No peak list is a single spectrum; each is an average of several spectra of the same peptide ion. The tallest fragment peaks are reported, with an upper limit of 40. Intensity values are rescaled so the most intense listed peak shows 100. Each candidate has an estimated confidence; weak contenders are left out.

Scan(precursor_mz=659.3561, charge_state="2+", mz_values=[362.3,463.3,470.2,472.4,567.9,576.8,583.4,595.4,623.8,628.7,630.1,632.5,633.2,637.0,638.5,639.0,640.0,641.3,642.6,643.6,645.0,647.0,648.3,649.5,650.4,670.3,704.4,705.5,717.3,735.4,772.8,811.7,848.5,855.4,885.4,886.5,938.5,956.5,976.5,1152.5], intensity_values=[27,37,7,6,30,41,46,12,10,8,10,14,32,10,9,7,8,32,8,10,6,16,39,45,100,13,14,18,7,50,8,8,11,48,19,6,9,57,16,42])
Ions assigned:
m/z 362.3: y3
m/z 463.3: y4
m/z 470.2: b4
m/z 583.4: b5
m/z 648.3: y6
m/z 650.4: precursor-H2O^2+
m/z 670.3: b6
m/z 717.3: y7-H2O
m/z 735.4: y7
m/z 848.5: y8
m/z 855.4: b8
m/z 938.5: b9-H2O
m/z 956.5: b9
m/z 976.5: y9
m/z 1152.5: b11
Peptide matches:
1) VLEQLSGQTPVF (0.99)
PTMs: none
Formula: C60H96N14O19
Theoretical neutral mass: 1316.6976 Da
Intensity explained: 57%
Bonds covered: 7 of 11
Order not fixed by the main ion series: V1-E3, G7-Q8, P10-V11

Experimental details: This one is from Schizosaccharomyces pombe. Precursors were fragmented using CID. Fragments were measured at unit resolution, so match them within 0.5 m/z.